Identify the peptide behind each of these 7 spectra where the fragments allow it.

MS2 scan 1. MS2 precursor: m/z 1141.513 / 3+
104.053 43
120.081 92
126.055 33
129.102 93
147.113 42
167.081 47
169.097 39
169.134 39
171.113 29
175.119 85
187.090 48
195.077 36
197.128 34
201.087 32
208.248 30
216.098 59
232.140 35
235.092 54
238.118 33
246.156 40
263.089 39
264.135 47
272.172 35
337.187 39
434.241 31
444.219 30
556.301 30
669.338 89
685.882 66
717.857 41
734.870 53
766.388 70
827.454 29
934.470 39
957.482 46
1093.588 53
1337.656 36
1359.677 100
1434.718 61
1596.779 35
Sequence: MMSQSSEASTSSVAAPVAS(+79.97)PPPPADVSTNPFHR selected as M+2
Estimated probability: 0.85
Protein match: Actin cytoskeleton-regulatory complex protein pan-1 (pan-1, Q7SAT8)
Labelled peaks: 175.119 [y1] | 556.301 [y4] | 957.482 [y8] | 1337.656 [y12] | 669.338 [y12^2+] | 1434.718 [y13] | 717.857 [y13^2+] | 766.388 [y14^2+] | 263.089 [b2] | 934.470 [y18-98^2+] | 235.092 [a2] | 104.053 [imm. M] | 120.081 [imm. F]

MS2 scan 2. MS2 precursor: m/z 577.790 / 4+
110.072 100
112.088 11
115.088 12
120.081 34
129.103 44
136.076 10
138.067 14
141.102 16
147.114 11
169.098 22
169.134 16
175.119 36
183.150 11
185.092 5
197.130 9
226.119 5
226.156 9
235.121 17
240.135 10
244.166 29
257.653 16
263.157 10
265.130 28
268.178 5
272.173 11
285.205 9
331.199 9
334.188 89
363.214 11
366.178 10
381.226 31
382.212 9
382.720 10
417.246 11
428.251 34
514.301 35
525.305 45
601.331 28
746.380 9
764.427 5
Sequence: no reliable match

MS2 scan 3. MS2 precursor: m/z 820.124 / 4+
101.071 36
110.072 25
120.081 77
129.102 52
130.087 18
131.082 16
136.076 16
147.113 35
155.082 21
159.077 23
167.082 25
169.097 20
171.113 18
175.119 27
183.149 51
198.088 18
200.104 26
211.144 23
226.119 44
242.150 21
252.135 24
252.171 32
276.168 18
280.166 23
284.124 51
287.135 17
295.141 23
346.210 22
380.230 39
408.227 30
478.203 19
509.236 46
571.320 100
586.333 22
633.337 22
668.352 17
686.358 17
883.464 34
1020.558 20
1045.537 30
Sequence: no reliable match

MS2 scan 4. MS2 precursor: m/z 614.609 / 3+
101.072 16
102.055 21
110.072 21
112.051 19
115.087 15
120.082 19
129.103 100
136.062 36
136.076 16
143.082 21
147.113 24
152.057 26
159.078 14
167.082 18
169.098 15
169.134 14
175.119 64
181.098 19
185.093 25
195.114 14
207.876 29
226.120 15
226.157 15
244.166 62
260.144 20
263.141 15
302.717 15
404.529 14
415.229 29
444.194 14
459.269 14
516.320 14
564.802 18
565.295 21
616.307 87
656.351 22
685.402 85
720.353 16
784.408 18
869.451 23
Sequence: SMTNT(+79.97)PPALGAGGM(+15.99)VNAR selected as M+1
Estimated probability: 0.20
Runners-up: S(+79.97)MTNTPPALGAGGM(+15.99)VNAR selected as M+1 [0.05]
Localization is not certain.
Labelled peaks (top candidate): 175.119 [y1] | 459.269 [y4] | 720.353 [y7] | 565.295 [y12^2+] | 656.351 [y7-64] | 784.408 [y9-64]

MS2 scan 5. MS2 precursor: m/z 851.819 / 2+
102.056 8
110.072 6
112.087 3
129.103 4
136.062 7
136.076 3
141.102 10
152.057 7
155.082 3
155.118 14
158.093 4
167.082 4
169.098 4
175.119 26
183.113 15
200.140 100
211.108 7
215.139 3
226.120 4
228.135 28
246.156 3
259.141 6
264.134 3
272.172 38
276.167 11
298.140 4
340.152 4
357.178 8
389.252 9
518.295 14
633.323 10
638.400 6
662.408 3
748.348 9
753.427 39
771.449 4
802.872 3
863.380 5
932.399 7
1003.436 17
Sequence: NIEY(+79.97)AS(+79.97)DDDELTR selected as M+2
Estimated probability: 0.90
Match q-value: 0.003
Protein match: Eukaryotic translation initiation factor 5 (NCU00366, Q7RYU2)
Labelled peaks: 175.119 [y1] | 276.167 [y2] | 389.252 [y3] | 518.295 [y4] | 633.323 [y5] | 748.348 [y6] | 863.380 [y7] | 228.135 [b2] | 357.178 [b3] | 158.093 [y1-17] | 259.141 [y2-17] | 932.399 [y8-98] | 1003.436 [y9-98] | 211.108 [b2-17] | 340.152 [b3-17] | 200.140 [a2] | 215.139 [LT internal] | 102.056 [imm. E] | 112.087 [imm. R-17] | 136.076 [imm. Y]

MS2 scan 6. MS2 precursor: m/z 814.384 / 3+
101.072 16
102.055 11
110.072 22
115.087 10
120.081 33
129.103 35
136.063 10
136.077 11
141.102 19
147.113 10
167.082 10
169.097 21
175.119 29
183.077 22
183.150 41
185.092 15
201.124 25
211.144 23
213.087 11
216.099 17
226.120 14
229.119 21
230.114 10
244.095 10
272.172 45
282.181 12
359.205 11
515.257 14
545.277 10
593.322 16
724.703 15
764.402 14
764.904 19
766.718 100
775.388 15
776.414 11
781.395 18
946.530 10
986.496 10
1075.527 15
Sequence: TS(+79.97)PPRGFSSSSVNQLNRPESGR selected as M+1
Estimated probability: 0.35
Runners-up: TSPPRGFSSSS(+79.97)VNQLNRPESGR selected as M+1 [0.05]; TSPPRGFSSS(+79.97)SVNQLNRPESGR selected as M+1 [0.05]; TSPPRGFSS(+79.97)SSVNQLNRPESGR selected as M+1 [0.05]
Localization is not certain.
Labelled peaks (top candidate): 175.119 [y1] | 545.277 [y5] | 724.703 [y20^3+] | 216.099 [y4-17^2+] | 781.395 [parent-98^3+] | 101.072 [imm. Q] | 102.055 [imm. E] | 120.081 [imm. F]

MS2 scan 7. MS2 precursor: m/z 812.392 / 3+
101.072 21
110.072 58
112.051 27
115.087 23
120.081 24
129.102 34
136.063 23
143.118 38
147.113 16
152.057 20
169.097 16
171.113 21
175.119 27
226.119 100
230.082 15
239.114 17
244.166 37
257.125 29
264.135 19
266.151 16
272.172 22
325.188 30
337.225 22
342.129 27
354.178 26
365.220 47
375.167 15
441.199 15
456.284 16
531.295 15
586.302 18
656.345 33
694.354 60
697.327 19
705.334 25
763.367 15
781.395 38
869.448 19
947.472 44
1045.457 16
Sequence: unassigned

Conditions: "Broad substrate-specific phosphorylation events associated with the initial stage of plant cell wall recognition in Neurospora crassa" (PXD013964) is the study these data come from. Sample from Neurospora crassa. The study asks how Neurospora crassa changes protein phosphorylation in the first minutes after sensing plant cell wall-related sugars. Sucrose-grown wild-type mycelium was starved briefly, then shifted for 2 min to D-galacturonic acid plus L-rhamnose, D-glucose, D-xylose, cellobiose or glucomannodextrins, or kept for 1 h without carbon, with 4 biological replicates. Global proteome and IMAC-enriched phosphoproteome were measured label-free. Proteolytic enzyme: trypsin. The experiment used Q Exactive as its mass spectrometer.